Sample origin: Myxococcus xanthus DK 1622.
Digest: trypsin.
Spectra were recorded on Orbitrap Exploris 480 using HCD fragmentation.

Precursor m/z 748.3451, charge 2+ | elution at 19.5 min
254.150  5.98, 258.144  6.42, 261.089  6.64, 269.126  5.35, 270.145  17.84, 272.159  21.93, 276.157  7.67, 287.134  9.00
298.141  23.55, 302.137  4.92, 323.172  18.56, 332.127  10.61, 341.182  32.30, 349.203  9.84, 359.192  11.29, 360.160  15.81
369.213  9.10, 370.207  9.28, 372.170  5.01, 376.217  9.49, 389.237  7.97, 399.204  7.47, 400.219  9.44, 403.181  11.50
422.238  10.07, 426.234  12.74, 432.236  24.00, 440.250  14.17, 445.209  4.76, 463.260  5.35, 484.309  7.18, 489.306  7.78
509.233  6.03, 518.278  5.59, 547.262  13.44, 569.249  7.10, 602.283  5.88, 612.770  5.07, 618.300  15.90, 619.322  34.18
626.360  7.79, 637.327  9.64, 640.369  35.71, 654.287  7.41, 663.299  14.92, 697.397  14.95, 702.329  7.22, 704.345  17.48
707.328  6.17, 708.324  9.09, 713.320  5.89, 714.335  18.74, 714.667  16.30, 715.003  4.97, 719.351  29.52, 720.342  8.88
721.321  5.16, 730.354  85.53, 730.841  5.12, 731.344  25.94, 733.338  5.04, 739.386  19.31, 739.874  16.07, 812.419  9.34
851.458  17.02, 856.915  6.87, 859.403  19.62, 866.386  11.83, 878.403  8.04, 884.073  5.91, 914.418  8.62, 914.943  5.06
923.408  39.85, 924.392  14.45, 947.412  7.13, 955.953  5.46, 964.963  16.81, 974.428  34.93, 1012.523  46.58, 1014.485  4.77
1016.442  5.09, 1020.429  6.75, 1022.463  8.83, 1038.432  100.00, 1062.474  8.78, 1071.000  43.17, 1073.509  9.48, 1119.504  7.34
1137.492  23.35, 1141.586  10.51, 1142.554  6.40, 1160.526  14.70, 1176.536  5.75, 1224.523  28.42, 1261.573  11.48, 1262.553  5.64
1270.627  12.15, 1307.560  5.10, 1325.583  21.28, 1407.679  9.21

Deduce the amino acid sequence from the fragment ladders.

Converting the precursor at m/z 748.3451 (2+) to neutral mass gives 1494.676 Da.

y series, reading in from the C-terminus, initial value water plus a proton (19.018):
y ion 432.236: +413.218 = residues not identified by this step
y ion 547.262: +115.026 = D
y ion 618.300: +71.038 = A
y ion 719.351: +101.051 = T
y ion 866.386: +147.035 = M(+15.99)
y ion 923.408: +57.022 = G
y ion 1038.432: +115.024 = D
y ion 1137.492: +99.060 = V
y ion 1224.523: +87.031 = S
y ion 1325.583: +101.060 = T
Last y ion to MH+: 170.10 = maybe A + V, or G + L/I; order not shown

Reading the b ions from the N-terminus, with a proton (1.007) as the start:
b ion 272.159: +271.152 = residues not identified by this step
b ion 359.192: +87.033 = S
b ion 878.403: +519.211 = residues not identified by this step

Putting the steps together: {170.10}TSVDGM(ox)TAD{413.218}. This is not a full sequence.

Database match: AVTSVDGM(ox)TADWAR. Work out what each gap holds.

AV accounts for the 170.10 gap (calc. 170.106).
WAR accounts for the 413.218 gap (calc. 413.218).
Total: 1494.677 Da calculated, 1494.676 Da from the precursor.

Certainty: 99%
Assignments: 254.150 [b3-H2O], 272.159 [b3], 302.137 [internal SVD], 341.182 [b4-H2O], 359.192 [b4], 403.181 [internal TSVD], 432.236 [y3], 440.250 [b5-H2O], 547.262 [y4], 569.249 [y10++], 612.770 [y11++], 618.300 [y5], 654.287 [y12-H2O++], 663.299 [y12++], 702.329 [y6-NH3], 719.351 [y6], 859.403 [y8-CH4SO], 866.386 [y7], 878.403 [b9], 923.408 [y8], 974.428 [y9-CH4SO], 1020.429 [y9-H2O], 1038.432 [y9], 1073.509 [y10-CH4SO], 1119.504 [y10-H2O], 1137.492 [y10], 1160.526 [y11-CH4SO], 1224.523 [y11], 1261.573 [y12-CH4SO], 1307.560 [y12-H2O], 1325.583 [y12]